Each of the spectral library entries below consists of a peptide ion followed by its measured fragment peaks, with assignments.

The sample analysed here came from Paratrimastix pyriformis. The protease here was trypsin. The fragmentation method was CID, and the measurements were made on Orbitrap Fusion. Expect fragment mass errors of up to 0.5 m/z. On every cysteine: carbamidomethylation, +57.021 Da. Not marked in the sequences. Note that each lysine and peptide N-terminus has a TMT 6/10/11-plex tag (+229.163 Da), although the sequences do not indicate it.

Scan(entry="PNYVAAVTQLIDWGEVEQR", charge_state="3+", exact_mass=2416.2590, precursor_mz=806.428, x=[303.15, 376.31, 432.32, 433.21, 514.25, 523.28, 531.23, 532.17, 587.90, 643.96, 660.41, 700.45, 701.27, 716.22, 717.23, 757.99, 794.37, 795.31, 845.28, 850.83, 851.56, 879.89, 903.52, 920.71, 944.58, 945.68, 983.77, 984.52, 985.14, 993.30, 993.94, 994.87, 1013.36, 1018.46, 1019.57, 1045.70, 1072.43, 1131.57, 1132.64, 1287.60], rel_int=[20, 15, 63, 26, 34, 16, 41, 15, 16, 100, 26, 86, 37, 22, 70, 25, 17, 46, 26, 28, 40, 16, 33, 21, 89, 33, 15, 29, 30, 15, 42, 19, 25, 30, 21, 15, 36, 24, 15, 19], ion=["y(2)", "", "y(3)", "", "", "b(8)²⁺", "y(4)", "y(4)+i", "", "b(10)²⁺", "y(5)", "b(11)²⁺", "", "", "y(6)", "b(12)²⁺", "", "", "b(6)", "b(13)²⁺", "", "b(14)²⁺", "y(7)", "", "b(7)", "b(7)+i", "", "b(16)-H2O²⁺", "", "", "b(16)²⁺", "", "", "y(8)", "y(8)+i", "b(8)", "", "y(9)", "y(9)+i", ""])
ID confidence: confident, 99%

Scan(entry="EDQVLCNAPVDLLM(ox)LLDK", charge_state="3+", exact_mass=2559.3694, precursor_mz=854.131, x=[312.18, 313.25, 376.31, 473.28, 489.18, 491.39, 492.41, 580.47, 586.34, 602.13, 604.41, 692.72, 701.54, 717.44, 718.40, 735.98, 792.29, 793.14, 814.55, 815.58, 864.46, 865.49, 914.01, 922.64, 923.44, 977.81, 978.78, 979.41, 980.02, 1026.71, 1035.98, 1088.60, 1093.52, 1159.60, 1160.58, 1161.49, 1355.76, 1356.78, 1401.96, 1698.03], rel_int=[12, 22, 53, 25, 17, 93, 17, 60, 21, 13, 56, 12, 54, 25, 15, 27, 33, 33, 42, 13, 13, 16, 20, 100, 32, 14, 29, 79, 21, 25, 78, 15, 24, 71, 58, 13, 16, 17, 13, 12], ion=["", "", "y(1)", "y(2)-H2O", "", "y(2)", "y(2)+i", "b(8)²⁺", "y(3)-H2O", "b(3)", "y(3)", "y(10)-H2O²⁺", "y(10)²⁺ or b(4)", "y(4)", "y(4)+i", "b(11)²⁺", "b(12)²⁺", "", "b(5)", "b(5)+i", "y(5)", "", "", "b(14)²⁺", "", "y(6)", "", "b(15)²⁺", "", "b(16)-H2O²⁺", "b(16)²⁺", "b(7)", "", "b(8)", "b(8)+i", "", "b(10)", "b(10)+i", "y(10)", ""])
ID confidence: confident, 99%